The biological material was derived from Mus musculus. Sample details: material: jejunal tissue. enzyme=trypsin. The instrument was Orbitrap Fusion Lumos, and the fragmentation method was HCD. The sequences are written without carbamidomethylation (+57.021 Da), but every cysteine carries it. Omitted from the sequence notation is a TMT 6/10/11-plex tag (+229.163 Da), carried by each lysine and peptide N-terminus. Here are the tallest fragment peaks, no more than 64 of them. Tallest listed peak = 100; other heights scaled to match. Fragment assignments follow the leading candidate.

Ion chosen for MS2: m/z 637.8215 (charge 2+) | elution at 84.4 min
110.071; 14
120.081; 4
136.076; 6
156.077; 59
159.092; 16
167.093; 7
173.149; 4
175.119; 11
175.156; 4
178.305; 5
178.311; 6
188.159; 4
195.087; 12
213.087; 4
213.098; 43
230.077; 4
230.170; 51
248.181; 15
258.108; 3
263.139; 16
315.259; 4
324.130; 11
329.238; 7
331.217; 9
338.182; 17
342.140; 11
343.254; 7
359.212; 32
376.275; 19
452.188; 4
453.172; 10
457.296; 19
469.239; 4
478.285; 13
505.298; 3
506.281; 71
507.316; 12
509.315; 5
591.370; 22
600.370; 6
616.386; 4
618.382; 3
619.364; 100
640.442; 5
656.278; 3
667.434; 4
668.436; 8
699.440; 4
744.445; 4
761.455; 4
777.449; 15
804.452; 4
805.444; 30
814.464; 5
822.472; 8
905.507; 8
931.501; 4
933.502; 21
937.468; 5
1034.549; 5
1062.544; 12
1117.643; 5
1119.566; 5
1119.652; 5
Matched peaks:
y1	156.08
y2	213.10
y3	342.14
y5	656.28
b1	359.21
b2	506.28
b3	619.36
b4	805.44
b5	933.50
b6	1062.54
b7	1119.57
y2-H2O	195.09
y3-H2O	324.13
y4-H2O	452.19
y4-NH3	453.17
a1	331.22
a2	478.29
a3	591.37
a4	777.45
a5	905.51
a6	1034.55
int. QE	258.11
Imm-H	110.07
Imm-F	120.08
Imm-W	159.09
cleaved tag	230.17
Peptide candidates:
1. EFLWQEGH - 99%
Molecular formula: C57[13C]4H84N13[15N]O16 | Error: -0.8 ppm | Explained intensity: 69% | Bonds covered: 7 of 7 | Source protein: Bifunctional glutamate/proline--tRNA ligase (Eprs1, Q8CGC7) | Protein positions: 1166-1173 | Species: Mus musculus | Precursor neutral mass: 1273.628 Da